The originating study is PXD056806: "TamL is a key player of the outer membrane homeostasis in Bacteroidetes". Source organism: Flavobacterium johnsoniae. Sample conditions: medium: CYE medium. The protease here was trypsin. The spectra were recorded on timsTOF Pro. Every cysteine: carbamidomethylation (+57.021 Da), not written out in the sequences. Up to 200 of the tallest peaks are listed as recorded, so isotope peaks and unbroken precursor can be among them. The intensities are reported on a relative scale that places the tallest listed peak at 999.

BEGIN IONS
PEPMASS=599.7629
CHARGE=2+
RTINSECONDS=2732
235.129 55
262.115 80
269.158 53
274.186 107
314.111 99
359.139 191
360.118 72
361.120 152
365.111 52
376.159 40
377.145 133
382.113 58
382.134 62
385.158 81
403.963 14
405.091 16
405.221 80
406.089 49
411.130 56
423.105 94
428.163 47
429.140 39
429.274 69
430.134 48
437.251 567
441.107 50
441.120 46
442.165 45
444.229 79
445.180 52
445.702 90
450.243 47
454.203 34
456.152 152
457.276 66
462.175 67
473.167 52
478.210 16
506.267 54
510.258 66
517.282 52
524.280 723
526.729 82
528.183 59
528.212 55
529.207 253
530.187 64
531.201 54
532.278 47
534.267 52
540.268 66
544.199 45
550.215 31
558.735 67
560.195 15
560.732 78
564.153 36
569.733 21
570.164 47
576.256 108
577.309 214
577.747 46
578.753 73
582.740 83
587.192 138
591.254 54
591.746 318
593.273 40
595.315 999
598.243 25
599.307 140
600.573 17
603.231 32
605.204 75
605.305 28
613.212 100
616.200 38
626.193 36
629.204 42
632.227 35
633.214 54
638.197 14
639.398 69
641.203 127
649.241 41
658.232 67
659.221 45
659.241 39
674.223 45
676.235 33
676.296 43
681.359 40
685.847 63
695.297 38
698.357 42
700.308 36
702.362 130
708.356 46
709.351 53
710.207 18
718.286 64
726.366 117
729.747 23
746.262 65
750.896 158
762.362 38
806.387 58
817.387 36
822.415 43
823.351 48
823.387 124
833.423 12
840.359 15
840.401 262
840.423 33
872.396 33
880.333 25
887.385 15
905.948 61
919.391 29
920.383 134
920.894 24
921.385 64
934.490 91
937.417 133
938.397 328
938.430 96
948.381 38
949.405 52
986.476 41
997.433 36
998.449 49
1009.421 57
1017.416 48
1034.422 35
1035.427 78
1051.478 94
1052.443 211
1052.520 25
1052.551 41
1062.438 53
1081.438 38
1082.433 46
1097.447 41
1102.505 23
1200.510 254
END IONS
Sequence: FND[Dehydrated]NMASYVR
Posterior probability: 90%
Also possible: n/a
Elemental formula: C52H75N15O16S; Theoretical neutral mass: 1197.5237 Da; Precursor error: -10.4 ppm; Intensity explained: 37%; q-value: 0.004; Source protein: Outer membrane receptor proteins, mostly Fe transport (SAMN05444388_101690, A0A1M5H4G5); Residues: 639-648; Observed mass: 1197.511 Da; Order not fixed by the main ion series: V9-R10
Annotated peaks:
b2	262.115
y2	274.186
b3	359.139
y3	437.251
a4	445.180
b4-NH3	456.152
b4	473.167
y4-H2O	506.267
y4	524.280
y5-H2O	577.309
b5-NH3	587.192
p-NH3^2	591.254
y5	595.315
b6-NH3	658.232
b6-NH3 isotope	659.241
y6-H2O	708.356
y6	726.366
y7-NH3	823.387
y7	840.401
y8-H2O	919.391
y8-NH3	920.383
y8-NH3 isotope	921.385
y8	937.417
y9-NH3	1034.422
y9	1051.478